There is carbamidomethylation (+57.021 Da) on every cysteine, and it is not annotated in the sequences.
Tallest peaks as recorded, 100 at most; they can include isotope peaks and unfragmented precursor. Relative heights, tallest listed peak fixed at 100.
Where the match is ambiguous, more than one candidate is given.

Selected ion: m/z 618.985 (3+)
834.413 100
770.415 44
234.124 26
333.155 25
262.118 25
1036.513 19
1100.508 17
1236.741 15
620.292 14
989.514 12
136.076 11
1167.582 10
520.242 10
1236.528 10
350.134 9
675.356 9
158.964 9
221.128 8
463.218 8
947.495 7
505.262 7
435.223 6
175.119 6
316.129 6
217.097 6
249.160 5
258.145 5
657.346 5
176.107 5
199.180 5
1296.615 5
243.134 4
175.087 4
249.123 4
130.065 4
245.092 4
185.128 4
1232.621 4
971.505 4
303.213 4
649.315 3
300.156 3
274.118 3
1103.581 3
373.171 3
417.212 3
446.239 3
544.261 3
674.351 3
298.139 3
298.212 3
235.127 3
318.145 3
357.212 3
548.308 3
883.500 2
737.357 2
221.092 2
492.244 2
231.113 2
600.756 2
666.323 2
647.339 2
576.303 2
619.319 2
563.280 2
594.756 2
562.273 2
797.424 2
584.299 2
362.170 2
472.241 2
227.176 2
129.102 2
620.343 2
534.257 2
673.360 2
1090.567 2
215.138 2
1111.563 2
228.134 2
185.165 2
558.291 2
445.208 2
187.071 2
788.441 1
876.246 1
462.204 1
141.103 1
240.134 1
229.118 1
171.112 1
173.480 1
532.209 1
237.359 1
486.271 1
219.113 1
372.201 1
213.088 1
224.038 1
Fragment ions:
y1+ +R: 175.119
y2+ +K: 303.213
y5+ +SM[Oxidation]E: 666.323
y6+ +A: 737.357
y7+ +P: 834.413
y8+ +I: 947.495
y10+ +GY: 1167.582
y10++: 584.299
y11+ +E: 1296.615
y14++ +ALI: 797.424
b2+ +NF: 262.118
b3+ +A: 333.155
b4+ +L: 446.239
y6-CH4SO+: 673.360
y7-CH4SO+: 770.415
y8-CH4SO+: 883.500
y10-CH4SO+: 1103.581
y11-CH4SO+: 1232.621
b2-NH3+: 245.092
b3-NH3+: 316.129
a2+: 234.124
internal AL: 185.128
internal EG: 187.071
internal LI-CO: 199.180
internal IE-CO: 215.138
internal FA: 219.113
internal GY: 221.092
internal LI: 227.176
internal EK-H2O: 240.134
internal IE: 243.134
internal EK: 258.145
internal ALI: 298.212
internal IEG: 300.156
internal EGY: 350.134
internal IEGY: 463.218
internal PASM[Oxidation]E: 532.209
imm(Y): 136.076
a2+ isotope: 235.127
Proposed peptide: NFALIEGYIPASM[Oxidation]EKR, 99%
Modifications: oxidation on M13 | Molecular formula: C83H131N21O25S | Calculated monoisotopic mass: 1853.9346 Da | Backbone bonds with an ion: 11 of 15 | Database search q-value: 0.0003 | Protein match: A-type ATP synthase subunit I (NCAV_0070, A0A2K5ANQ4) | Protein positions: 286-301 | Species: Candidatus Nitrosocaldus | Observed mass: 1853.933 Da

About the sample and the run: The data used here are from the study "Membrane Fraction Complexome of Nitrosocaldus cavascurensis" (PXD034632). Sample organism: Candidatus Nitrosocaldus cavascurensis. The study investigates the subunit composition of the archaeal ammonia monooxygenase (AMO) complex using blue-native PAGE complexome profiling of membrane protein complexes. This dataset covers the thermophilic ammonia-oxidizing archaeon Nitrosocaldus cavascurensis, grown as a bioreactor batch culture; selected gel bands from one membrane preparation were analysed by mass spectrometry. The sample: material: cell membrane fraction; medium: freshwater medium with 1 mM ammonium chloride and 1 mM pyruvate; setting: bioreactor batch culture at 68 °C, pH 7.0; extract: n-dodecyl-beta-D-maltoside solubilized membrane proteins, blue-native PAGE gel bands. Peptides were generated by digestion with trypsin. Spectrometer: Q Exactive HF. Charge deconvolution was applied to those fragments whose charge was readable.